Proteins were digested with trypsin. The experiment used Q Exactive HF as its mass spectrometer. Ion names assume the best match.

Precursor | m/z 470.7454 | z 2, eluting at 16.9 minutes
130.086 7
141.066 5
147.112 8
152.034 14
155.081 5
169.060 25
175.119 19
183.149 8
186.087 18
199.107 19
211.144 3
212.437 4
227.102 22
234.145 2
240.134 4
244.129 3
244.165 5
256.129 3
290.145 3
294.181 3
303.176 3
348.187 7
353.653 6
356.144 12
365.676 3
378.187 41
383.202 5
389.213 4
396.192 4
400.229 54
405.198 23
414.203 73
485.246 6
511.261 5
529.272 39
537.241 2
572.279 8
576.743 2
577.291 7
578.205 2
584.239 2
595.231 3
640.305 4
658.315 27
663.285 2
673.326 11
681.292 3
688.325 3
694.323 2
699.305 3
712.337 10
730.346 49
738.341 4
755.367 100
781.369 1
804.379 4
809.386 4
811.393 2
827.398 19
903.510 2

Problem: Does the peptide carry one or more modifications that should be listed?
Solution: No modification to report.

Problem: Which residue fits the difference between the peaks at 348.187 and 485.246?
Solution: Taking the difference yields 137.059, in agreement with histidine (H), residue mass 137.059.

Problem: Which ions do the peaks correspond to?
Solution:
147.11	y1
234.15	y2
348.19	y4
485.25	y5
572.28	y6
673.33	y7
730.35	y8
365.68	y8++
827.40	y9
414.20	y9++
211.14	b2
130.09	y1-NH3
712.34	y8-H2O
809.39	y9-H2O
405.20	y9-H2O++
183.15	a2
256.13	int(PGT)
537.24	int(PGTSHG)

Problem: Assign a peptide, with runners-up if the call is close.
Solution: LPGTSHGGSK [99%]
Likely co-fragmented peptide: GQPEEPAGR (2+, m/z 470.73): y1 175.12, b2 186.09, y3 303.18, y4 400.23, y5 529.27, y6 658.32, y7 755.37